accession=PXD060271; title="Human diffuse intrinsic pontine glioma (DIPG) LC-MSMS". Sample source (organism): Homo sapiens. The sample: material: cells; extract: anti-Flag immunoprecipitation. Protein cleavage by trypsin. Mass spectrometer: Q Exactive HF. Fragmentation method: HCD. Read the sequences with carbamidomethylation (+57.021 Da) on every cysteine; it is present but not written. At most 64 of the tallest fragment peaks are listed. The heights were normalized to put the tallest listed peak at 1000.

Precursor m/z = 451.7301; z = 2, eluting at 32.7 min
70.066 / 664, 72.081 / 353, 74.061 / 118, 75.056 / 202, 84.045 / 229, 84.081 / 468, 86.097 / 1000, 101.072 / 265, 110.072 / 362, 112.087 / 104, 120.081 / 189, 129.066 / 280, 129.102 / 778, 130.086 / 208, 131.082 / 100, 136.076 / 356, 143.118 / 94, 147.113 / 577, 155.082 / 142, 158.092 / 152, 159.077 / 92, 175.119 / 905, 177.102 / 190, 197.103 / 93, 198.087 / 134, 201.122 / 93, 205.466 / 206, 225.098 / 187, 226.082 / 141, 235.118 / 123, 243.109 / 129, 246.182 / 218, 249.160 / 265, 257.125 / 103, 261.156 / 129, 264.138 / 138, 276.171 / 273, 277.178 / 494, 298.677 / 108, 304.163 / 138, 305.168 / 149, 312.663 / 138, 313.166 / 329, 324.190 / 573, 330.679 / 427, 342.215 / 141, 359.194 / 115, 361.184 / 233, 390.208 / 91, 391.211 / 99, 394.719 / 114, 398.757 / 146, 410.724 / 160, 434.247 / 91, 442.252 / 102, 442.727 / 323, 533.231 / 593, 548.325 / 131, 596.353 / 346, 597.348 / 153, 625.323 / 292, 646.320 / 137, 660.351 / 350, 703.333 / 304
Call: QNPM(ox)IQR [likely]
Fragment matches:
86.097	Imm-L/I
175.119	y1
70.066	Imm-P
330.679	y5++
660.351	y5
596.353	y5-CH4SO
442.727	p-H2O++
101.072	a1
84.045	Imm-Q-NH3
225.098	b2-H2O
158.092	y1-NH3
226.082	b2-NH3
243.109	b2
298.677	y5-CH4SO++
112.087	Imm-R-NH3